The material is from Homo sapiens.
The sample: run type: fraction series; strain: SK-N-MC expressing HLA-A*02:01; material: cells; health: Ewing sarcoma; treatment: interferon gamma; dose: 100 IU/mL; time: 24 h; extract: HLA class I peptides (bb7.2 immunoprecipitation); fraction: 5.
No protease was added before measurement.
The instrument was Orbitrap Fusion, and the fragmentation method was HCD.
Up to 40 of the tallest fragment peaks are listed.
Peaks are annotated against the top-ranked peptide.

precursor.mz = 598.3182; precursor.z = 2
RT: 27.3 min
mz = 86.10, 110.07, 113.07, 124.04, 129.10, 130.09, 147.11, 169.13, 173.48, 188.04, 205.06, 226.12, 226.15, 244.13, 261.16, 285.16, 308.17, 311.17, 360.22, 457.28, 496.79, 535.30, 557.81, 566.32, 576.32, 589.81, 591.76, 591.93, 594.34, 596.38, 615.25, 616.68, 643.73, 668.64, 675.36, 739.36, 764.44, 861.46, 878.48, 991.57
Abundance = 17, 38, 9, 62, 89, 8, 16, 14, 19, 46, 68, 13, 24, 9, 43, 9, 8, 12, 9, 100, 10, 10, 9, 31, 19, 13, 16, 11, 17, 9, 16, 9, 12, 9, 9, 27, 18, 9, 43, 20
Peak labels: 147.11 y1 +K; 261.16 y2 +N; 360.22 y3 +V; 457.28 y4 +P; 594.34 y5 +H; 764.44 y7 +GL; 878.48 y8 +N; 991.57 y9 +I; 205.06 b2 +GM(ox); 739.36 b7; 129.10 y1-H2O; 130.09 y1-NH3; 244.13 y2-NH3; 861.46 y8-NH3; 675.36 b7-CH4SO; 566.32 precursor-CH4SO++; 589.81 precursor-NH3++; 285.16 internal ING; 308.17 internal GLH; 311.17 internal PVN; 86.10 Imm-L/I; 110.07 Imm-H
Peptide: GM(ox)INGLHPVNK
Match confidence: 0.99
Formula: C51H86N16O15S
Calculated mass: 1194.6179 Da
Bonds covered: 8 of 10
Source protein: General transcription factor 3C polypeptide 4 (GTF3C4, Q9UKN8)
Location: 496-506
Precursor neutral mass: 1194.622 Da